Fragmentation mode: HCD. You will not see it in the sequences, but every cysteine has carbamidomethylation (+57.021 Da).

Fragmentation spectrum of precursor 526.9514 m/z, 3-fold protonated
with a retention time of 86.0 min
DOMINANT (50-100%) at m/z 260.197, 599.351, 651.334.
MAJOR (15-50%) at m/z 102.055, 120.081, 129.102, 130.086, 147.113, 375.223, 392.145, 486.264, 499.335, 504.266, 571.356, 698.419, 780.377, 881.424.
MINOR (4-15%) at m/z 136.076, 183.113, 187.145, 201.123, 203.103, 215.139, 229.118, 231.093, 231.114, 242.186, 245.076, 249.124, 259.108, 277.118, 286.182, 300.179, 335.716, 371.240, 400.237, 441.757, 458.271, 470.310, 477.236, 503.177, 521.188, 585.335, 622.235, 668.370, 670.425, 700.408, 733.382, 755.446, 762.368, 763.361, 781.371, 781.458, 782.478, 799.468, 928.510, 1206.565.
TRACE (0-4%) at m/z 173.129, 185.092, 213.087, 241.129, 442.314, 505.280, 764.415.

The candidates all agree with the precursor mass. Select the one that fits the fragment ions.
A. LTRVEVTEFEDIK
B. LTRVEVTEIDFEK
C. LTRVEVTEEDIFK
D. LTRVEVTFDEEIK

Choice A, LTRVEVTEFEDIK. Tally of matched b and y ions: 17 for A, 14 for B, 14 for C and 13 for D.

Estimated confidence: 99%
What each peak is: 147.113 = y1+ +K | 260.197 = y2+ +I | 375.223 = y3+ +D | 504.266 = y4+ +E | 651.334 = y5+ +F | 780.377 = y6+ +E | 881.424 = y7+ +T | 733.382 = y12++ | 215.139 = b2+ +LT | 371.240 = b3+ +R | 470.310 = b4+ +V | 599.351 = b5+ +E | 300.179 = b5++ | 698.419 = b6+ +V | 799.468 = b7+ +T | 400.237 = b7++ | 928.510 = b8+ +E | 129.102 = y1-H2O+ | 130.086 = y1-NH3+ | 242.186 = y2-H2O+ | 762.368 = y6-H2O+ | 781.458 = b7-H2O+ | 187.145 = a2+ | 442.314 = a4+ | 571.356 = a5+ | 670.425 = a6+ | 173.129 = internal VT-CO | 183.113 = internal VT-H2O | 201.123 = internal VT | 229.118 = internal VE | 245.076 = internal ED | 249.124 = internal EF-CO | 259.108 = internal EF-H2O | 277.118 = internal EF | 392.145 = internal FED | 477.236 = internal VTEF | 486.264 = internal TRVE | 521.188 = internal EFED | 102.055 = imm E | 120.081 = imm F